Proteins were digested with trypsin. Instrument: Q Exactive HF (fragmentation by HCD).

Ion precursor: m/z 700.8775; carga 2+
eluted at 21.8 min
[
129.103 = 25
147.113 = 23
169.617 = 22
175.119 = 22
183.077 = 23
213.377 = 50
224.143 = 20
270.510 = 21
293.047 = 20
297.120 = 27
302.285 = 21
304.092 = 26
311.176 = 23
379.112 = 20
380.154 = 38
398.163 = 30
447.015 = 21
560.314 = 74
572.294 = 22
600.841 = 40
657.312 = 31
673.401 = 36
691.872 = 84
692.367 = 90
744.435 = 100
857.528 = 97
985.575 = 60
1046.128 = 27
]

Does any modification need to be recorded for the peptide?
No, none to report.

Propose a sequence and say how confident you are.
EANTQLAIRQEK [0.99]

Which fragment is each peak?
744.44 y6 | 857.53 y7 | 692.37 parent-NH3^2 | 691.87 parent-H2O^2 | 560.31 y4 | 985.58 y8 | 600.84 y10^2 | 673.40 y5 | 657.31 b6 | 398.16 b4-H2O | 297.12 b3-H2O | 129.10 y1-H2O | 183.08 b2-H2O | 147.11 y1

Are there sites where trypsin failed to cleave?
The number of missed sites is 1: after R9.

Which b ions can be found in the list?
b6.

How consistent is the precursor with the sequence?
From the calculated m/z, 700.8782, an error of -1.1 ppm follows.